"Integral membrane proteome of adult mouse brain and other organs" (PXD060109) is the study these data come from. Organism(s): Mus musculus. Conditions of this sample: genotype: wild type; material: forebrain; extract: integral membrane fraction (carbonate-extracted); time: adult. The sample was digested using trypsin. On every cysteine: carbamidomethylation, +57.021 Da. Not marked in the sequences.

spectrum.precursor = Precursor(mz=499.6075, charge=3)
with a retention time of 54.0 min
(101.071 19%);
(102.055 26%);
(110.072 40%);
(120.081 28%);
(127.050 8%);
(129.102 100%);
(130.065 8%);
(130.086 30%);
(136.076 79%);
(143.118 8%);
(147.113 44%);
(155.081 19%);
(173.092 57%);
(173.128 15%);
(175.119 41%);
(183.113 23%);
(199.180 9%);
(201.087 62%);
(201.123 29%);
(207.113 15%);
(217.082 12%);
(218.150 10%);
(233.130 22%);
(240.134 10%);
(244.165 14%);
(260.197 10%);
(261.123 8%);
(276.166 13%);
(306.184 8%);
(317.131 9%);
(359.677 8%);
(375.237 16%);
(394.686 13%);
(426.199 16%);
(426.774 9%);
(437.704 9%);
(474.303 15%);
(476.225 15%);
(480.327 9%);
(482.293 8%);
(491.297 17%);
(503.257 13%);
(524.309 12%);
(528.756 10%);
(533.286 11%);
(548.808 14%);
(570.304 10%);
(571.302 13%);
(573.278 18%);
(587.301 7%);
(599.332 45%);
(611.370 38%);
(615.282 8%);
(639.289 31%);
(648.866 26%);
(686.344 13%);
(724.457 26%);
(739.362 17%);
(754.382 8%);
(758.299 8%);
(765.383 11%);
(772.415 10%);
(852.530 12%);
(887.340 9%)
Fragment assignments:
- 201.087: b2
- 173.092: a2
- 599.332: y10++
- 175.119: y1
- 110.072: Imm-H
- 648.866: y11++
- 102.055: Imm-E
- 491.297: y8++
- 375.237: y3
- 474.303: y4
- 548.808: y9++
- 503.257: b9-H2O++
- 426.774: y7++
- 306.184: y5++
- 482.293: y8-H2O++
Best match: AEVTDEKLHVTVR (99%)
Share of listed intensity explained: 31%; Bond coverage: 9 of 12; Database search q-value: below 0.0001; Source protein: Protein kinase C alpha type (Prkca, P20444); Location: 166-178; Stretches of unproven order: A1-E2, K7-L8, T11-V12